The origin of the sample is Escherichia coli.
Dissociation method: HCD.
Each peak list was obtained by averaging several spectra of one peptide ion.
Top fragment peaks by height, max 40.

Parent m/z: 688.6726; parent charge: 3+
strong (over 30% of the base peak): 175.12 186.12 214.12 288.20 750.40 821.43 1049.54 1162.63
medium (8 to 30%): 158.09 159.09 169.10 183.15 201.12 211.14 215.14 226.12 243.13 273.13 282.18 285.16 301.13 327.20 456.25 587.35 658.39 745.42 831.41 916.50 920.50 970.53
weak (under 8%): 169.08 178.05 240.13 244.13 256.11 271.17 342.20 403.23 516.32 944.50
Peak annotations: y1-NH3 = 158.09; imm(W) = 159.09; y1 = 175.12; y2-NH3 = 271.17; a2 = 273.13; y2 = 288.20; b2 = 301.13; int IDL = 342.20; y3 = 403.23; y4 = 516.32; y5 = 587.35; y6 = 658.39; y7 = 745.42; y9 = 970.53
Potential peptides:
- NWID(+15.99)KEEYPQSAAIDLR, very strong
Mods: oxidation on D4 | Elemental formula: C91H138N24O31 | Matched intensity: 37% | Bond coverage: 9 of 16 | Residues the ladder does not order: N1-W2, I3-Y8, P9-Q10